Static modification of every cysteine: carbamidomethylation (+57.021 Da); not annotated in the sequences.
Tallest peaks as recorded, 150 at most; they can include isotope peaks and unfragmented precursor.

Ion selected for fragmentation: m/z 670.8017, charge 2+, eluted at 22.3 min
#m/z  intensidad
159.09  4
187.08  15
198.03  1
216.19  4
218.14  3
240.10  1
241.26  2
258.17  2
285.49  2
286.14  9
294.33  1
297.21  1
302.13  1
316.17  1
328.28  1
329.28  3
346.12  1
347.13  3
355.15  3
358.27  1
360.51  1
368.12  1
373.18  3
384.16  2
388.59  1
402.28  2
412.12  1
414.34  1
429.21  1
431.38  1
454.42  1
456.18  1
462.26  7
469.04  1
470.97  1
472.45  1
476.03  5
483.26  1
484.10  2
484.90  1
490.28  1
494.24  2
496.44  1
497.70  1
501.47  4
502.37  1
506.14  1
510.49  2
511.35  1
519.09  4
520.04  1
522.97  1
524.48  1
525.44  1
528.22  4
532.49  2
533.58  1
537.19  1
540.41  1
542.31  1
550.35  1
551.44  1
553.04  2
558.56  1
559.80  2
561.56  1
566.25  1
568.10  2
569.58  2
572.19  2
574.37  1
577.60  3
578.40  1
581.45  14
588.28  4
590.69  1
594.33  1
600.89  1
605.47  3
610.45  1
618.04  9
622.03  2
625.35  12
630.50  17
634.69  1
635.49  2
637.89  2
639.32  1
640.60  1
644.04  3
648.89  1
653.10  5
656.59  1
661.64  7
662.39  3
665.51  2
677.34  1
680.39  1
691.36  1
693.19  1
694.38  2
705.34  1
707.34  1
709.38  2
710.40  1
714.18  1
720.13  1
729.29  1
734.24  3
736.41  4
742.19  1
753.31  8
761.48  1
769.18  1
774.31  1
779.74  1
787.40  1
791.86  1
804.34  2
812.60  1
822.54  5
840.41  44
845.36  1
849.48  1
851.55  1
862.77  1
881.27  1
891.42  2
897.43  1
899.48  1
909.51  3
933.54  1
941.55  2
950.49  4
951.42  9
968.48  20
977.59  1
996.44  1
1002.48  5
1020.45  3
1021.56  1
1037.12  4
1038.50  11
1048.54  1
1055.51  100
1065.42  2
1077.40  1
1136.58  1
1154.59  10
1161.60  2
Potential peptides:
1) DAVSQSQYDEAK [near certain, 99%]
PTMs: none
Monoisotopic mass: 1339.5892 Da
Precursor mass error: -0.3 ppm
Share of listed intensity explained: 55%
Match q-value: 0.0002
Observed mass: 1339.589 Da
Residues the ladder does not order: D1-A2, A11-K12
Fragment assignments:
ion	m/z
a2	159.09
b2	187.08
y2	218.14
a3	258.17
b3	286.14
y3-H2O	329.28
y3	347.13
b4-H2O	355.15
b4	373.18
y4	462.26
y9++	528.22
b6	588.28
y5	625.35
y6-NH3	736.41
y6	753.31
y7-H2O	822.54
y7	840.41
y8-H2O	950.49
y8-NH3	951.42
y8	968.48
y9-NH3	1038.50
y9	1055.51
y10	1154.59

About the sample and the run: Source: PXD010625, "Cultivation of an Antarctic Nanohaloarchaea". Protease for the digest: trypsin. Acquisition was done on Orbitrap Fusion Lumos. Fragment tolerance: 0.5 m/z.